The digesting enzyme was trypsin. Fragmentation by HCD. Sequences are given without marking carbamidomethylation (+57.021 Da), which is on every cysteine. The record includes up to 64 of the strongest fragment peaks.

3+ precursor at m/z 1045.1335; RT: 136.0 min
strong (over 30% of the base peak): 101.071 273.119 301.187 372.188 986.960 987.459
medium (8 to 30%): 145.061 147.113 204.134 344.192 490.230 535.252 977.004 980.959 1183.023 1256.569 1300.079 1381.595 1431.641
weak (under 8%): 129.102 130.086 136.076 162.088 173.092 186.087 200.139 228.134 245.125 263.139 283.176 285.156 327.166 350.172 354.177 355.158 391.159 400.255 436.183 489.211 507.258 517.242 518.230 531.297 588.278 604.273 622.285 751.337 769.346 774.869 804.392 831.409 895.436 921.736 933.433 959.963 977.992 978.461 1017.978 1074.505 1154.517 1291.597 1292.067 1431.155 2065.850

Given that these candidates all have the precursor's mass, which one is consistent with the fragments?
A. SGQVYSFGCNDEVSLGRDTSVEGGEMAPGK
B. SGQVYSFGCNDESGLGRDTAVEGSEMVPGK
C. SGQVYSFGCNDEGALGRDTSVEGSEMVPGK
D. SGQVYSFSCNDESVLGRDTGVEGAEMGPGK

The answer is C.

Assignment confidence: very high
Identified fragments: 301.187 (y_3), 273.119 (b_3), 372.188 (b_4), 101.071 (Imm-Q), 1300.079 (y_25++), 1183.023 (y_23++), 1381.595 (y_26++), 1256.569 (y_24++), 535.252 (b_5), 204.134 (y_2), 344.192 (a_4), 145.061 (b_2), 147.113 (y_1), 400.255 (y_4), 774.869 (y_15++), 129.102 (y_1-H2O), 136.076 (Imm-Y), 1154.517 (y_22++), 804.392 (y_8), 622.285 (b_6), 186.087 (int. GQ), 283.176 (y_3-H2O), 959.963 (y_19++), 507.258 (a_5), 895.436 (y_18++), 933.433 (y_9), 1074.505 (y_21++), 263.139 (int. VY), 1431.155 (y_27++), 130.086 (y_1-NH3), 355.158 (b_4-NH3), 228.134 (int. QV), 831.409 (y_16++), 350.172 (int. VYS), 518.230 (b_5-NH3), 604.273 (b_6-H2O), 517.242 (b_5-H2O), 285.156 (int. GQV), 245.125 (a_3), 354.177 (b_4-H2O), 769.346 (b_7), 751.337 (b_7-H2O), 200.139 (int. QV-CO), 531.297 (y_5)